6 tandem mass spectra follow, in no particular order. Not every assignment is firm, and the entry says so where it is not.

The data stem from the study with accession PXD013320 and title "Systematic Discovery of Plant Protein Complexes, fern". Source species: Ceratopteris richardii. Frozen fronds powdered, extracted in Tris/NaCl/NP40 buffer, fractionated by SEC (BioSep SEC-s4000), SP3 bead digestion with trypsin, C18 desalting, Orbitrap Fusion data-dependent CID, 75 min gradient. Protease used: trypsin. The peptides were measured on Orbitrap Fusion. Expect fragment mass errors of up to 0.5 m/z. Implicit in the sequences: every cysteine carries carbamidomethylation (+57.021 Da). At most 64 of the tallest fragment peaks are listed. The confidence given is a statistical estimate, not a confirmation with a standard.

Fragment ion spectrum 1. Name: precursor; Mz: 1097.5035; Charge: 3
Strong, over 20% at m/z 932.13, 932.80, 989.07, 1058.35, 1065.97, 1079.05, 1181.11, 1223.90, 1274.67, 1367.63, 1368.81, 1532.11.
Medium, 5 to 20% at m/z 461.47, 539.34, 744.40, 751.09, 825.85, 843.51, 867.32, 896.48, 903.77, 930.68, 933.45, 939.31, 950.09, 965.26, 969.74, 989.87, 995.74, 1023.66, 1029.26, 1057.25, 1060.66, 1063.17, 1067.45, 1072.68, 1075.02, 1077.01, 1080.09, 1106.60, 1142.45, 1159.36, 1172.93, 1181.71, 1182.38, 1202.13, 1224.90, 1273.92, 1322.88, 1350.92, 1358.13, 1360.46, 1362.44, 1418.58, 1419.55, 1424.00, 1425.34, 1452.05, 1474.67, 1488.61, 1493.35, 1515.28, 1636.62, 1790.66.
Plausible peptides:
1. DNLTLWTSDLPEDGGEEQGKGESLKAEEN(deam)Q [0.45]
2. DNLTLWTSDLPEDGGEEQGKGESLKAEENQ(deam) [0.30]
3. DNLTLWTSDLPEDGGEEQ(deam)GKGESLKAEENQ [0.05]
Protein's organism: Ceratopteris richardii
Peak annotations (best match): 539.34 is b5-H2O, 867.32 is y16^2, 950.09 is y26^3, 1142.45 is b10-NH3, 1159.36 is b10, 1223.90 is y23^2, 1274.67 is y24^2, 1350.92 is b25^2, 1367.63 is y25^2, 1418.58 is y13, 1419.55 is y13 13C, 1424.00 is y26^2, 1474.67 is y27^2, 1515.28 is b28^2, 1790.66 is y17

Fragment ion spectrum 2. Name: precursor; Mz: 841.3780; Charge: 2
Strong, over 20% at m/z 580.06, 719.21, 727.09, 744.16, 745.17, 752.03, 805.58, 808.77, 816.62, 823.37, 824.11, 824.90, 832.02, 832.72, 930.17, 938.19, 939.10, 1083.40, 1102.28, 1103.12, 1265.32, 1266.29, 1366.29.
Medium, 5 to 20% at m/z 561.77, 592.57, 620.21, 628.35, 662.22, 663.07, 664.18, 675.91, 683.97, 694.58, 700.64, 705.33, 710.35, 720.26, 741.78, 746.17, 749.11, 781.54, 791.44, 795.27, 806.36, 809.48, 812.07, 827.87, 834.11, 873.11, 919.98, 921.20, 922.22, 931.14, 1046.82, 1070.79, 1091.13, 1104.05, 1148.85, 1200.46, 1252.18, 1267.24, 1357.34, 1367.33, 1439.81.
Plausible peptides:
1. MLATYGDGEPTDNAAR [0.85]
Modifications: none
Molecular formula: C69H108N20O27S
Precursor mass error: +0.1 ppm
Bonds covered: 7 of 15
Peak annotations: 580.06 is b5, 719.21 is y14^2, 744.16 is y7, 745.17 is y7 13C, 752.03 is b7, 832.72 is prec-H2O^2, 873.11 is y8, 930.17 is y9, 931.14 is y9 13C, 938.19 is b9, 939.10 is b9 13C, 1102.28 is y11, 1103.12 is y11 13C, 1265.32 is y12, 1366.29 is y13, 1367.33 is y13 13C

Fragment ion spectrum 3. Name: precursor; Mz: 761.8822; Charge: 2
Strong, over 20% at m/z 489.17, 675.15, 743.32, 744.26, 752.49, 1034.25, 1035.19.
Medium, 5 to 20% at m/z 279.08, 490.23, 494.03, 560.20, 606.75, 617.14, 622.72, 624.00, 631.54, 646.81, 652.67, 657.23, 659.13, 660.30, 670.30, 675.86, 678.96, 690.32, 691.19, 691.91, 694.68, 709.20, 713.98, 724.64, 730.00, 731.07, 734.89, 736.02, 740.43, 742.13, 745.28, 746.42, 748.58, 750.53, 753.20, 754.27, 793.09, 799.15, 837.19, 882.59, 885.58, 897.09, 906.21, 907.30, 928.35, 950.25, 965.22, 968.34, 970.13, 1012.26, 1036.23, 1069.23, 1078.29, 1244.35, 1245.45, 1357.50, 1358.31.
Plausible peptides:
1. RADYASELGAPIIM(ox) [0.70]
Peak annotations: 279.08 is y2, 489.17 is y4, 490.23 is y4 13C, 560.20 is y5, 617.14 is y6, 730.00 is y7, 731.07 is y7 13C, 752.49 is prec-H2O^2, 793.09 is b7, 906.21 is b8, 907.30 is b8 13C, 928.35 is y9-H2O, 1034.25 is b10, 1035.19 is b10 13C, 1244.35 is b12, 1245.45 is b12 13C, 1357.50 is b13, 1358.31 is b13 13C

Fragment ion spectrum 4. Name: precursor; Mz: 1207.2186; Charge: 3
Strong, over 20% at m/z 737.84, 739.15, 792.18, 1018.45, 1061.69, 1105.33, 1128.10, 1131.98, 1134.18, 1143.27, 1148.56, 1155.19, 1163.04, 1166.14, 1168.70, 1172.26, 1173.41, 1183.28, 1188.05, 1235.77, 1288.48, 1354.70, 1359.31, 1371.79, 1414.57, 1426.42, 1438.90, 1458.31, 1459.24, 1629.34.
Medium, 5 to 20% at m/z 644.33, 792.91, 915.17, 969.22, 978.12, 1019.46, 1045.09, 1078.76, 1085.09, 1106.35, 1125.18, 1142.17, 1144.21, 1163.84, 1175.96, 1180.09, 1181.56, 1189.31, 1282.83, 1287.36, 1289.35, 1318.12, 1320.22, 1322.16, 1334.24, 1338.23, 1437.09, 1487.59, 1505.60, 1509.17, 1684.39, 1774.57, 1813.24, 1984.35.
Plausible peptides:
1. TDASEVTSPSSSSSSSSPTTTEFASPAAQSSPVTTNK selected as M+1 [0.90]
Modifications: none
Molecular formula: C147H236N40O66
Bonds covered: 12 of 36
Protein's organism: Ceratopteris richardii
Peak annotations: 644.33 is y13^2, 1018.45 is y20^2, 1061.69 is y21^2, 1105.33 is y22^2, 1148.56 is y23^2, 1235.77 is y25^2, 1414.57 is y29^2, 1437.09 is b30^2, 1458.31 is y30^2, 1505.60 is y15, 1509.17 is y31^2, 1629.34 is b34^2

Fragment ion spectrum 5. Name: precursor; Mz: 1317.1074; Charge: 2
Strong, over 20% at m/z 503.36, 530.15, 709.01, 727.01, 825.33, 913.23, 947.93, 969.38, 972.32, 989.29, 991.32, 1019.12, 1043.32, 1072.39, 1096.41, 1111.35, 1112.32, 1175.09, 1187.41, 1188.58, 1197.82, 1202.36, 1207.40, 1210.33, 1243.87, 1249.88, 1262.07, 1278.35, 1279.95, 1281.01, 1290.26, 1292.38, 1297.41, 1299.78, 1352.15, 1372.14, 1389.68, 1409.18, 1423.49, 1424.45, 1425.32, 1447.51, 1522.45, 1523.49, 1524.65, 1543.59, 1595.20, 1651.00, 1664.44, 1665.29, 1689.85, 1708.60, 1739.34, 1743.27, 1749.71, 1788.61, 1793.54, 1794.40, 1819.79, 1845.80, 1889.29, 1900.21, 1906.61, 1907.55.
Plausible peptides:
1. M(ox)TPQPGVPAEEAGAAVAAESSTGTWTT [0.65]
Peak annotations: 709.01 is b7-H2O, 727.01 is b7, 969.38 is y9, 1111.35 is y11, 1112.32 is y11 13C, 1210.33 is y12, 1352.15 is y14 or b14, 1409.18 is y15, 1423.49 is b15, 1424.45 is b15 13C, 1522.45 is b16, 1523.49 is b16 13C, 1664.44 is b18, 1665.29 is b18 13C, 1793.54 is b19, 1906.61 is y20

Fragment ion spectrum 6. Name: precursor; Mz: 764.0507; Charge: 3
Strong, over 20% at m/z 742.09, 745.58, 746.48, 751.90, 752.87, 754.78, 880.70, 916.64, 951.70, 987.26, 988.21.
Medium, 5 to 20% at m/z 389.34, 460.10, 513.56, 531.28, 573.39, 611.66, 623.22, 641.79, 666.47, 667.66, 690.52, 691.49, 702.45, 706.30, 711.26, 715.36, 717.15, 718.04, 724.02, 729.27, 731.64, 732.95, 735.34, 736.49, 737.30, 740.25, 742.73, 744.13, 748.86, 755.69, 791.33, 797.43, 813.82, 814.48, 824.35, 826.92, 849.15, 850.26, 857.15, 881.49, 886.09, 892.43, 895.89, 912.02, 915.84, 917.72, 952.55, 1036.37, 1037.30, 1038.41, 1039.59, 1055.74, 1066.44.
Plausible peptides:
1. FAVAAAPVAASSEAPAAAAAPAEEK with a sodium ion in place of a proton (+21.982 Da); the site is not settled [0.90]
Protein's organism: Ceratopteris richardii
Peak annotations: 389.34 is b4, 460.10 is b5, 531.28 is b6, 573.39 is y5, 702.45 is y15-H2O^2, 711.26 is y15^2, 715.36 is y7, 880.70 is y19^2, 915.84 is y20^2, 951.70 is y21^2, 987.26 is y22^2, 1036.37 is y23^2